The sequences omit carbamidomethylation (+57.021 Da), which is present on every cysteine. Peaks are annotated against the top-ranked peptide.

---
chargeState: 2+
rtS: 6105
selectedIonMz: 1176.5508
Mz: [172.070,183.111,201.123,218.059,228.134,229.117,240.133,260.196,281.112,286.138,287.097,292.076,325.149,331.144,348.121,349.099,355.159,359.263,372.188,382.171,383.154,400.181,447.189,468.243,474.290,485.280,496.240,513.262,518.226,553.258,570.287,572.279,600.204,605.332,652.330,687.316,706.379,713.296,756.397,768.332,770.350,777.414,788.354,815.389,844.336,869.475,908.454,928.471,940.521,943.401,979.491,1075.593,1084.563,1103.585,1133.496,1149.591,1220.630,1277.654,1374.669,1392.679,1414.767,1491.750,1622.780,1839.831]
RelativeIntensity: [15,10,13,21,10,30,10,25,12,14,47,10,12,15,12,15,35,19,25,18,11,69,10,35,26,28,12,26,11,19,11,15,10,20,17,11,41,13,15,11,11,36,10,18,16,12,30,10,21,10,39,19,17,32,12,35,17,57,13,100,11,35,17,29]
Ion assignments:
- 260.196: y(2)+ +IK
- 359.263: y(3)+ +V
- 474.290: y(4)+ +D
- 605.332: y(5)+ +M
- 706.379: y(6)+ +T
- 777.414: y(7)+ +A
- 908.454: y(8)+ +M
- 979.491: y(9)+ +A
- 1149.591: y(11)+ +GL
- 1220.630: y(12)+ +A
- 1277.654: y(13)+ +G
- 1392.679: y(14)+ +N(+0.98)
- 1491.750: y(15)+ +V
- 1622.780: y(16)+ +M
- 1839.831: y(18)+ +GC
- 229.117: b(2)+ +LD
- 286.138: b(3)+ +G
- 400.181: b(4)+ +N
- 513.262: b(5)+ +I
- 570.287: b(6)+ +G
- 1374.669: y(14)-H2O+
- 382.171: b(4)-H2O+
- 383.154: b(4)-NH3+
- 496.240: b(5)-NH3+
- 553.258: b(6)-NH3+
- 844.336: b(8)-NH3+
- 943.401: b(9)-NH3+
- 201.123: a(2)+
- 372.188: a(4)+
- 172.070: internal GN
- 218.059: internal GC
- 228.134: internal NI
- 287.097: internal DGN
- 292.076: internal CM
- 331.144: internal IGC
- 348.121: internal TMD
- 349.099: internal GCM
- 447.189: internal TMDV
Suggested sequence: LDGNIGCMVN(+0.98)GAGLAMATMDVIK
Match confidence: very strong
PTMs: deamidation on N10; Molecular formula: C97H166N26O33S4; Theoretical neutral mass: 2351.0993 Da; Precursor mass error: -5.2 ppm; Share of listed intensity explained: 70%; Backbone bonds with an ion: 19 of 22; Precursor neutral mass: 2351.087 Da

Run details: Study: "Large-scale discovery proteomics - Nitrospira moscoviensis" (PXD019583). The biological material was derived from Nitrospira moscoviensis. The digest was prepared with trypsin. Instrument for these spectra: Q Exactive.